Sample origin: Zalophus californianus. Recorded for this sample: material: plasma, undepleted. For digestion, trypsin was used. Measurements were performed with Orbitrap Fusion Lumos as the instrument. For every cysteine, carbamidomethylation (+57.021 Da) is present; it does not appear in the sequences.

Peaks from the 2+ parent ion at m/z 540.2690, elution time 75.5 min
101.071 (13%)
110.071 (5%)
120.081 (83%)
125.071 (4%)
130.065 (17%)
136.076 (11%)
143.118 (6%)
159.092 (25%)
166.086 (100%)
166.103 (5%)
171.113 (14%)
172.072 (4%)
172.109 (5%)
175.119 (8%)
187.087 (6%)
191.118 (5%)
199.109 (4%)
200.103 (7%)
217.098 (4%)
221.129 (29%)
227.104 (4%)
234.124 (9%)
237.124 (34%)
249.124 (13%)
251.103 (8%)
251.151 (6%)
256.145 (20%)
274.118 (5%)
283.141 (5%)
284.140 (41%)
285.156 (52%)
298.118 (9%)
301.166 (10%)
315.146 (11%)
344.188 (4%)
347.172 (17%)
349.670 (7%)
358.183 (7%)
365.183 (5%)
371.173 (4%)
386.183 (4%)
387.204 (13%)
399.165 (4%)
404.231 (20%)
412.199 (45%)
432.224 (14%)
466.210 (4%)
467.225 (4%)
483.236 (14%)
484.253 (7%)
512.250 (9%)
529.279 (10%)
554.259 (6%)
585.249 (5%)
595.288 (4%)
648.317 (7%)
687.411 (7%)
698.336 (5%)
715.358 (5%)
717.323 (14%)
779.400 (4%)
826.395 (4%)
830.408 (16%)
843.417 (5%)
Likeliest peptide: LGNFPWQAF (99%)
Molecular formula: C54H70N12O12 | Monoisotopic mass: 1078.5236 Da | Error: -0.2 ppm | Bond coverage: 7 of 8
Assigned peaks: 166.086 is y1, 237.124 is y2, 365.183 is y3, 648.317 is y5, 171.113 is b2, 285.156 is b3, 432.224 is b4, 529.279 is b5, 715.358 is b6, 843.417 is b7, 347.172 is y3-18, 512.250 is b5-17, 698.336 is b6-17, 826.395 is b7-17, 143.118 is a2, 404.231 is a4, 172.072 is internal-GN, 172.109 is internal-QA-28, 200.103 is internal-QA, 256.145 is internal-PW-28, 284.140 is internal-PW, 315.146 is internal-WQ, 386.183 is internal-WQA, 412.199 is internal-PWQ, 483.236 is internal-PWQA, 101.071 is Imm-Q, 120.081 is Imm-F, 159.092 is Imm-W